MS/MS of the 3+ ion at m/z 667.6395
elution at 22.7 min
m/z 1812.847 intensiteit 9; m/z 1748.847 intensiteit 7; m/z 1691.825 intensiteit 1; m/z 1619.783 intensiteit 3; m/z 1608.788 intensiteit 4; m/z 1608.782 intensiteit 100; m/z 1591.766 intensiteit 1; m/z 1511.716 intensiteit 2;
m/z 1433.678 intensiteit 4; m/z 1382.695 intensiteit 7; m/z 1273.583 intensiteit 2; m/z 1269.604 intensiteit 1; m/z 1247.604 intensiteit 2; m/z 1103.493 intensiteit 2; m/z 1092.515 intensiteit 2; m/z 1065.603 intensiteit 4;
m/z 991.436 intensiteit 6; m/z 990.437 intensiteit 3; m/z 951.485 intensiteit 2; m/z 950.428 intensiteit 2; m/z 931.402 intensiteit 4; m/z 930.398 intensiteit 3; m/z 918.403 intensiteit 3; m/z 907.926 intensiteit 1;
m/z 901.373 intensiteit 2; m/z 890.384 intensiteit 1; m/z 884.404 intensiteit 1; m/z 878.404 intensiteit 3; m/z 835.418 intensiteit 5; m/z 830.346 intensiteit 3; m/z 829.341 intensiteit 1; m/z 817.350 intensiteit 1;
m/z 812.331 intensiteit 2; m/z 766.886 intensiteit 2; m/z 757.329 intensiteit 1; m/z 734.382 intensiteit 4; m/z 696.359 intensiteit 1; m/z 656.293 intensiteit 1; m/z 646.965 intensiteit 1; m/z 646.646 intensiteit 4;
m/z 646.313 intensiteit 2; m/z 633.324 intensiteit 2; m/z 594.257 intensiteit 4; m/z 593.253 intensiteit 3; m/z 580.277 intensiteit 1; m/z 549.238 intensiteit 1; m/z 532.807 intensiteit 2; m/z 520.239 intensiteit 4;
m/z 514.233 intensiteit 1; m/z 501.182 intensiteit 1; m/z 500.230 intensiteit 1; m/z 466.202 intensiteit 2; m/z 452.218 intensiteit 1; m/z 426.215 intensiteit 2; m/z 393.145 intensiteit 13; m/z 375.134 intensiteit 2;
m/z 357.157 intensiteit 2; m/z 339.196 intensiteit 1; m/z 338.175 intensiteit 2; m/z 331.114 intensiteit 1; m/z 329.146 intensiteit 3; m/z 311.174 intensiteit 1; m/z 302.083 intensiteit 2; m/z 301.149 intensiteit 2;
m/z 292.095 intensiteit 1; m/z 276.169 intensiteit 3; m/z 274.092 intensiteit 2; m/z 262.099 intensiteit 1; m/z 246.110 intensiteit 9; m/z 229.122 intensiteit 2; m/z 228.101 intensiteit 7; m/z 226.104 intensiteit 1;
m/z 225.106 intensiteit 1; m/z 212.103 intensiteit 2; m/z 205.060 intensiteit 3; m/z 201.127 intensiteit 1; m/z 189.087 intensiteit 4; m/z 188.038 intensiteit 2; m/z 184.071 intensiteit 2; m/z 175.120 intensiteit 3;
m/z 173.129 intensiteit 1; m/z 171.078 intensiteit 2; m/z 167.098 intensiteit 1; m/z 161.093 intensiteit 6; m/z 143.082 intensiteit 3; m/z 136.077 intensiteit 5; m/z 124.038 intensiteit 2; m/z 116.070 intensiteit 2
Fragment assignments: imm. Y 136.077; a2 161.093; b2-H2O 171.078; y1 175.120; b2 189.087; b3-H2O 228.101; b3 246.110; int(SGM[+15.9949]) 292.095; b4-CH4SO 329.146; b4-H2O 375.134; b4 393.145; precursor-CH4SO³⁺ 646.313; precursor-CH4SO³⁺ 13C 646.646; y14²⁺ 878.404; y16²⁺ 950.428; y10 1269.604; y11 1382.695; y12 1511.716; y13-NH3 1591.766; y13 1608.782; y14-CH4SO 1691.825; y15-CH4SO 1748.847; y15 1812.847
First choice: TSGM[+15.9949]PEIC[+57.0215]QEYSGTLRR - 0.90
Elemental formula: C81H133N25O30S2
Calculated mass: 1999.9092 Da
Error: -6.2 ppm
Explained intensity: 58%
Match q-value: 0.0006
Taxon: Homo sapiens
Neutral mass: 1999.897 Da
Order not shown by the fragments: C8-R16

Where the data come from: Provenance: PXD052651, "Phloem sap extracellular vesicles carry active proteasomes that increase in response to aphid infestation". Organism: Cucumis melo var. momordica. Recorded for this sample: material: phloem sap extracellular vesicles. The protein sample was treated with trypsin for digestion. Which instrument? TripleTOF 5600.